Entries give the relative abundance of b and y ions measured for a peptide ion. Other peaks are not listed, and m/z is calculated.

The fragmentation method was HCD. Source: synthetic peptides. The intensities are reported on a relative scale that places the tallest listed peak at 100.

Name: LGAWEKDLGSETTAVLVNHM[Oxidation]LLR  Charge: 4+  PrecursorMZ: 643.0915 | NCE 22
• 171.113:25 b2
• 242.150:17 b3
• 428.229:8 b4
• 449.750:8 y7++
• 457.243:8 b8++
• 506.292:17 y8++
• 529.269:8 b10++
• 555.826:33 y9++
• 591.345:58 y10++
• 593.791:33 b11++
• 641.869:75 y11++
• 671.698:8 y18+++
• 692.392:100 y12++
• 714.712:25 y19+++
• 756.914:33 y13++
• 776.739:50 y20+++
• 800.430:67 y14++
• 819.425:75 y22+++
• 828.941:33 y15++
• 913.478:8 b8
• 970.499:8 b9

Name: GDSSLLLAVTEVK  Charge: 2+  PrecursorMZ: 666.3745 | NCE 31
• 147.113:12 y1
• 173.056:12 b2
• 246.181:14 y2
• 260.088:14 b3
• 347.120:4 b4
• 375.224:8 y3
• 460.204:9 b5
• 476.271:32 y4
• 573.288:7 b6
• 575.340:24 y5
• 646.377:71 y6
• 686.372:3 b7
• 759.461:100 y7
• 856.477:2 b9
• 872.545:78 y8
• 985.629:23 y9
• 1072.661:25 y10
• 1159.693:5 y11

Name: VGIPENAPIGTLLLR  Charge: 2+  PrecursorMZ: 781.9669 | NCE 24
• 175.119:1 y1
• 270.181:2 b3
• 288.203:1 y2
• 647.380:100 y12++
• 672.440:2 y6
• 681.357:4 b7
• 703.922:5 y13++
• 882.577:21 y8
• 953.614:4 y9
• 1067.657:4 y10
• 1196.700:2 y11
• 1293.753:10 y12

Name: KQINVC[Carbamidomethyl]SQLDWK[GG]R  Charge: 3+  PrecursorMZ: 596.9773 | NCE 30
• 175.119:26 y1
• 292.182:8 b5++
• 370.245:7 b3
• 416.227:7 y5++
• 417.257:13 y2
• 484.288:21 b4
• 523.773:6 y7++
• 583.356:47 b5
• 603.336:55 y3
• 603.788:7 y8++
• 710.344:7 y10++
• 718.363:100 y4
• 743.387:22 b6
• 830.419:12 b7
• 831.447:68 y5
• 958.477:26 b8
• 959.506:26 y6
• 1046.538:28 y7
• 1186.589:7 b10

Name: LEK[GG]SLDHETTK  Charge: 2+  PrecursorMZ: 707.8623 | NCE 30
• 147.113:10 y1
• 243.134:13 b2
• 248.160:19 y2
• 349.208:13 y3
• 478.251:11 y4
• 485.272:39 b3
• 572.304:7 b4
• 586.799:100 y9++
• 615.310:30 y5
• 651.320:47 y10++
• 685.388:6 b5
• 730.337:24 y6
• 800.415:5 b6
• 843.421:20 y7
• 930.453:75 y8
• 937.474:6 b7
• 1066.516:9 b8
• 1167.564:13 b9
• 1172.591:23 y9

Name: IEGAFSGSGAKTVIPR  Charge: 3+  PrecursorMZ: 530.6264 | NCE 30
• 243.134:17 b2
• 272.172:5 y2
• 300.155:4 b3
• 371.193:1 b4
• 385.256:2 y3
• 464.782:2 y9++
• 484.324:2 y4
• 493.293:5 y10++
• 536.809:15 y11++
• 585.372:5 y5
• 610.343:21 y12++
• 645.862:6 y13++
• 674.373:100 y14++
• 713.467:3 y6
• 738.894:41 y15++
• 784.504:1 y7
• 841.525:3 y8
• 928.557:2 y9
• 985.579:3 y10
• 1072.611:3 y11